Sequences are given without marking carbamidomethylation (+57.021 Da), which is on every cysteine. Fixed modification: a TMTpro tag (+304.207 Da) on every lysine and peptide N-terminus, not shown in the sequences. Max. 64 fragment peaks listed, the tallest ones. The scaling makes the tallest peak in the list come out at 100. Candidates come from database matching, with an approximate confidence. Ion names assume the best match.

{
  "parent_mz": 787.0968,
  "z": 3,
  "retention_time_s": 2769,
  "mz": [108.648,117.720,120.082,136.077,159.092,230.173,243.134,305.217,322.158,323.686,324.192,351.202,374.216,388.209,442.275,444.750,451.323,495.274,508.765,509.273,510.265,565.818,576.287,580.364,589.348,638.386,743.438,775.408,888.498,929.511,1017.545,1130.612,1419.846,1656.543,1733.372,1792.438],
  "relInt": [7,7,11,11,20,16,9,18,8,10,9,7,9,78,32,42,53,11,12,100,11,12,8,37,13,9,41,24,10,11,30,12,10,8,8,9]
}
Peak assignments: [(509.27, "b6++"), (388.21, "b4++"), (451.32, "y1+"), (444.75, "b5++"), (743.44, "y3+"), (580.36, "y2+"), (442.28, "b1+"), (1017.55, "b6+"), (775.41, "b4+"), (159.09, "imm. W"), (305.22, "tag ion"), (589.35, "b2+"), (565.82, "b7++"), (1130.61, "b7+"), (929.51, "y4+"), (120.08, "imm. F"), (136.08, "imm. Y"), (323.69, "b3++"), (888.50, "b5+"), (243.13, "internal-EL")]
Top hit: HFGELEIQATWYEK - 0.99
Modifications: only the fixed ones
Formula: C98[13C]14H165N21[15N]4O30
Calculated mass: 2358.2505 Da
Bonds covered: 11 of 13
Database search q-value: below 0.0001
From protein: Serine/threonine-protein kinase mTOR (Mtor, Q9JLN9)
Residues: 1439-1452
Organism: Mus musculus
Precursor neutral mass: 2358.269 Da
Residues whose order the peaks leave open: Q8-T10

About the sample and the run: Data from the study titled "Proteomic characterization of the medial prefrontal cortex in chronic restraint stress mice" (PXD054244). The sample was taken from Mus musculus. Cleavage enzyme: trypsin. Instrument of acquisition: Orbitrap Fusion Lumos.